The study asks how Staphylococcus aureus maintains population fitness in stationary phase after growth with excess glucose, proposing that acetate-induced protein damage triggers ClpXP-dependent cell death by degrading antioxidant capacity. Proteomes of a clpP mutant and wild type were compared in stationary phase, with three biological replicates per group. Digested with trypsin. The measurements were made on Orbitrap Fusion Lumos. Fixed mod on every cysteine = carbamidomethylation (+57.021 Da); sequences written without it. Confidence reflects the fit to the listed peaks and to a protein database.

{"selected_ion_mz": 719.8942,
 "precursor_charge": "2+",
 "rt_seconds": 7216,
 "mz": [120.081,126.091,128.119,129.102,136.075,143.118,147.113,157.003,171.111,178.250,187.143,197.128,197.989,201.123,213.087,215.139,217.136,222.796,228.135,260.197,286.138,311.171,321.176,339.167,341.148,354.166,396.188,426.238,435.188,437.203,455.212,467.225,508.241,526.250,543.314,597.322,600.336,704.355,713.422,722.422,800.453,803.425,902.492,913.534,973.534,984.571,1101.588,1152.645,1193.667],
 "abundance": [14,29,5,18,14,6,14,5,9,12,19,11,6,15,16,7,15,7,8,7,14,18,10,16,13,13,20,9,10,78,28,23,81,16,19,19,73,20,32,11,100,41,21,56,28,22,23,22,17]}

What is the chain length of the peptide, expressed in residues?
It contains 14 residues.

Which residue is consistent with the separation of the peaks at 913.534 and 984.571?
Observed difference: 71.037. Matching residue: alanine (A). Residue mass: 71.037.

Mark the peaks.
y1 +K = 147.11, y2 +I = 260.20, y5 +PDA = 543.31, y6 +G = 600.34, y7 +I = 713.42, y8 +S = 800.45, y9 +L = 913.53, y10 +A = 984.57, b3 +(pyro)-QLE = 354.17, b4 +T = 455.21, b5 +A = 526.25, y1-18 = 129.10, b4-18 = 437.20, b5-18 = 508.24, a2 = 197.13, int IG-28 = 143.12, int IG = 171.11, int LS = 201.12, int PD = 213.09, int GPDA = 341.15

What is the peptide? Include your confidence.
(pyro)-QLETALSIGPDAIK (near certain, 99%)

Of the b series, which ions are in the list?
b3, b4 and b5.